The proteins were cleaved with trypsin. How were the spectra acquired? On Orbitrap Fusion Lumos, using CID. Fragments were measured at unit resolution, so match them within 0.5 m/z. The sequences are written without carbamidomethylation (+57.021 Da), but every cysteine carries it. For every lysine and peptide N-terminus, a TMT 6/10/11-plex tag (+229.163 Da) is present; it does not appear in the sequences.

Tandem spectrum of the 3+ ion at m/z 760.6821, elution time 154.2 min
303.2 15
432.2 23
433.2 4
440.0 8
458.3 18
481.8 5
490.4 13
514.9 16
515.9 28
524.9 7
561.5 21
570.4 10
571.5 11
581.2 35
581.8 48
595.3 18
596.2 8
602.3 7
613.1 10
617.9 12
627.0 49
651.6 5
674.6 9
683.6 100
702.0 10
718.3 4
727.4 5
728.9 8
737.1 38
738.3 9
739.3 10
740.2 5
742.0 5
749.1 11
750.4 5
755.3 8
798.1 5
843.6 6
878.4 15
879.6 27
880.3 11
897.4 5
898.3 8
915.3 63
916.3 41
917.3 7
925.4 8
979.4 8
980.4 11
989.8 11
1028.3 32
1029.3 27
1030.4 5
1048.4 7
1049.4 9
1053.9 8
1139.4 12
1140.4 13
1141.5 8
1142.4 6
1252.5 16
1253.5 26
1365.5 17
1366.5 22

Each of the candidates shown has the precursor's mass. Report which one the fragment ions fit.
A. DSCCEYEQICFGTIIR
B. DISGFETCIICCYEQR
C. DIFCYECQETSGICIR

Which one? B, DISGFETCIICCYEQR. Matching the b and y ions to the spectrum gives 3 for A, 19 for B and 3 for C.

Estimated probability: 99%
Fragment assignments: 303.2 y2, 432.2 y3, 433.2 y3 isotope, 458.3 b2 or y6++, 490.4 b7++, 514.9 y7++, 561.5 b8-H2O++, 570.4 b8++, 571.5 y8++, 595.3 y4, 596.2 y4 isotope, 602.3 b4, 617.9 b9-H2O++, 627.0 b9++, 683.6 b10++, 702.0 y10++, 755.3 y5, 843.6 b12++, 878.4 b6, 897.4 y6-H2O, 898.3 y6-NH3, 915.3 y6, 916.3 y6 isotope, 979.4 b7, 980.4 b14-H2O++, 989.8 b14++, 1028.3 y7, 1139.4 b8, 1252.5 b9, 1365.5 b10